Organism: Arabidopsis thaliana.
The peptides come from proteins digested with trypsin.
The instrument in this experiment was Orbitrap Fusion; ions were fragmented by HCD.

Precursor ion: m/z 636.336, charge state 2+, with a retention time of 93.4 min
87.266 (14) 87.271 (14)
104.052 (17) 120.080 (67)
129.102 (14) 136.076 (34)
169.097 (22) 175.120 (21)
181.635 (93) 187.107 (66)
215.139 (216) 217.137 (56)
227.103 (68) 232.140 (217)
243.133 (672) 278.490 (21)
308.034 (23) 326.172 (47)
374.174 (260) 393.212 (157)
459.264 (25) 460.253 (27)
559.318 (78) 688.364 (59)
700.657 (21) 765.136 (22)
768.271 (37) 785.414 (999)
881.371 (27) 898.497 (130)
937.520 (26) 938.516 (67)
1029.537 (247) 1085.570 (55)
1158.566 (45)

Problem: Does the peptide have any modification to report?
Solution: No modification to report.

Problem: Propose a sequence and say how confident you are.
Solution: IEMLPEVLDGR
Probability: 99%

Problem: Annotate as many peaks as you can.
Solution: 785.414 y7+ | 243.133 b2+ | 374.174 b3+ | 1029.537 y9+ | 232.140 y2+ | 215.139 a2+ | 393.212 y7++ | 898.497 y8+ | 559.318 y5+ | 227.103 internal PE | 688.364 y6+ | 326.172 internal PEV | 460.253 y4+ | 175.120 y1+ | 104.052 M immonium

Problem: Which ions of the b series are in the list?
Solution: b2 and b3.

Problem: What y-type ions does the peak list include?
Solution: y1, y2, y4, y5, y6, y7, y8 and y9.